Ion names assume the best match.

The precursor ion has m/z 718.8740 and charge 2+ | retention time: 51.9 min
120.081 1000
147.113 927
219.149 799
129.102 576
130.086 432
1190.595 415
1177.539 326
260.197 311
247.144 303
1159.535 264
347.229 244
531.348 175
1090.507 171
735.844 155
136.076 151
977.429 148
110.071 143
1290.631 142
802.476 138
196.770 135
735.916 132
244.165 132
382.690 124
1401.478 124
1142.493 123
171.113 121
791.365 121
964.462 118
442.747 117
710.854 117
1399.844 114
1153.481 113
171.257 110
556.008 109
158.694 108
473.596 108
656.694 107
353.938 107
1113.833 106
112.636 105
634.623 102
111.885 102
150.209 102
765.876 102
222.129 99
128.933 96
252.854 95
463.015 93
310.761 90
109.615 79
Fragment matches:
147.113,y1+ +K
260.197,y2+ +L
347.229,y3+ +S
531.348,y5+ +AL
802.476,y7+ +RD
1190.595,y11+
247.144,b2+ +FV
791.365,b7+
977.429,b9+ +DA
1090.507,b10+ +L
1177.539,b11+ +S
1290.631,b12+ +L
129.102,y1-H2O+
130.086,y1-NH3+
1159.535,b11-H2O+
219.149,a2+
120.081,imm F
Peptide matches:
  FVGESDRDALSLK, 99%
Molecular formula: C62H101N17O22
Monoisotopic mass: 1435.7307 Da
Precursor mass error: +1.9 ppm
Share of listed intensity explained: 63%
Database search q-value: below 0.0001
Residues the ladder does not order: F1-V2, G3-D6

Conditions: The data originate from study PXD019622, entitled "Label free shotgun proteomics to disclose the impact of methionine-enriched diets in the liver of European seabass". organism=Dicentrarchus labrax. Sample conditions: material: liver; time: 85 days of feeding. The enzyme used for digestion was trypsin. Acquisition instrument: Q Exactive.